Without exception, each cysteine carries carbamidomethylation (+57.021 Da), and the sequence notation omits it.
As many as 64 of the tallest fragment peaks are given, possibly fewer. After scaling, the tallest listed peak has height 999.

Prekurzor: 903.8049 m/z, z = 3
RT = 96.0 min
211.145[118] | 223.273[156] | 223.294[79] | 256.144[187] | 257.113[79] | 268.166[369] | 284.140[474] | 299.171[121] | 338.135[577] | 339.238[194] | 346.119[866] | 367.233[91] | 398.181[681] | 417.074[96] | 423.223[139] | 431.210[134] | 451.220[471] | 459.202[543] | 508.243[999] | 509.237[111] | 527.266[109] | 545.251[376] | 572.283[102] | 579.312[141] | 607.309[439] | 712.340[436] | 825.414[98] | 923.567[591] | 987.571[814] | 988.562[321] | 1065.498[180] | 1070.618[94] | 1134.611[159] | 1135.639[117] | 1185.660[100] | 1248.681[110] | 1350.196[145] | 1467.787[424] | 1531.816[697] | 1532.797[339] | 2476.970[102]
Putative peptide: (-17.03)-QEPLGVCGQIIPWNFPLLM(+15.99)LAWK (prob. 90%)
Modified residues: cyclisation to pyroglutamate on the N-terminus and oxidation on M19
Elemental formula: C129H193N29O31S2
Precursor error: +2.6 ppm
Share of listed intensity explained: 67%
Bonds covered: 8 of 22
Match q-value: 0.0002
Order taken from the database: Q1-P3, C7-I10, P12-W13, N14-F15, P16-K23
Fragment annotation:
211.145[118] unassigned | 223.273[156] unassigned | 223.294[79] unassigned | 256.144[187] unassigned | 257.113[79] unassigned | 268.166[369] int PLG | 284.140[474] unassigned | 299.171[121] int GQI | 338.135[577] b3 | 339.238[194] unassigned | 346.119[866] int CGQ | 367.233[91] int PLGV | 398.181[681] int PWN | 417.074[96] unassigned | 423.223[139] a4 | 431.210[134] unassigned | 451.220[471] b4 | 459.202[543] int CGQI | 508.243[999] b5 | 509.237[111] unassigned | 527.266[109] int PLGVC | 545.251[376] int PWNF | 572.283[102] unassigned | 579.312[141] a6 | 607.309[439] b6 | 712.340[436] unassigned | 825.414[98] unassigned | 923.567[591] y8-CH4SO | 987.571[814] y8 | 988.562[321] unassigned | 1065.498[180] b10 | 1070.618[94] unassigned | 1134.611[159] unassigned | 1135.639[117] unassigned | 1185.660[100] unassigned | 1248.681[110] y10 | 1350.196[145] unassigned | 1467.787[424] unassigned | 1531.816[697] y12 | 1532.797[339] unassigned | 2476.970[102] unassigned

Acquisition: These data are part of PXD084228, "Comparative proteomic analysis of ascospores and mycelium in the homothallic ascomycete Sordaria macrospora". Source species: Sordaria macrospora. enzyme=trypsin. Instrument: Q Exactive HF (fragmentation by HCD).